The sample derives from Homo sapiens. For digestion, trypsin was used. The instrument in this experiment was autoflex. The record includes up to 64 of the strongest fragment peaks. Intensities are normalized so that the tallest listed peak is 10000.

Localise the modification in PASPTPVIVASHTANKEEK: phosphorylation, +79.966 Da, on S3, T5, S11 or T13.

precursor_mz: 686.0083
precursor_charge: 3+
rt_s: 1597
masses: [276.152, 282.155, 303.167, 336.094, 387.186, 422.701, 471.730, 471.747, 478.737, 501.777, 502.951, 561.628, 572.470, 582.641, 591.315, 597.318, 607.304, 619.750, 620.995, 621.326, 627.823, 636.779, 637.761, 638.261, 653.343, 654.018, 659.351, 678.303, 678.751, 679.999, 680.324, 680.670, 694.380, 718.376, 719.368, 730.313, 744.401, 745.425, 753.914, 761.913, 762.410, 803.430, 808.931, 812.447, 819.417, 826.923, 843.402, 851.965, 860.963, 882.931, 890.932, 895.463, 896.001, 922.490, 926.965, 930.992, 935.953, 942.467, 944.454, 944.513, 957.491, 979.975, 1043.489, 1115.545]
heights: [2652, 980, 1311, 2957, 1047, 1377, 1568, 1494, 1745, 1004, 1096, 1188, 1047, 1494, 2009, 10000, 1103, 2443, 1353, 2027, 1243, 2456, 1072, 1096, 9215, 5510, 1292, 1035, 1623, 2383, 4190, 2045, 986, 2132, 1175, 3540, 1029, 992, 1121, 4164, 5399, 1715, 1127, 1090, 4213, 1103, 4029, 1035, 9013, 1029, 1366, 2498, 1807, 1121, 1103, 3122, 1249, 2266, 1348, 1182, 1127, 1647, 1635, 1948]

S3 fits b3 at 336.094, y15²⁺ at 812.447 and y16²⁺ at 860.963; the alternative, T5, fails to. Ion(s) b7 at 730.313, y14²⁺ at 761.913 and y16²⁺ at 860.963: match for S3, no match for S11. What is seen for y14²⁺ at 761.913, y7 at 819.417 and y16²⁺ at 860.963 fits S3 and does not fit T13. The modification is assigned to S3: PAS(ph)PTPVIVASHTANKEEK.

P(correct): 85%
Alternatives: PASPT(ph)PVIVASHTANKEEK 15%
Matched peaks (best match): 276.152 -> y2, 336.094 -> b3, 387.186 -> y3-H2O, 478.737 -> y8²⁺, 607.304 -> y11²⁺, 653.343 -> parent-H3PO4³⁺, 679.999 -> parent-H2O³⁺, 680.324 -> parent-NH3³⁺, 718.376 -> y6, 730.313 -> b7, 745.425 -> b8-H3PO4, 761.913 -> y14²⁺, 762.410 -> y14²⁺ 13C, 803.430 -> y15-H2O²⁺, 812.447 -> y15²⁺, 819.417 -> y7, 843.402 -> b8, 851.965 -> y16-H2O²⁺, 860.963 -> y16²⁺, 890.932 -> b17²⁺, 895.463 -> y17-H3PO4²⁺, 930.992 -> y18-H3PO4²⁺, 935.953 -> y17-NH3²⁺, 942.467 -> b9, 944.454 -> y17²⁺, 979.975 -> y18²⁺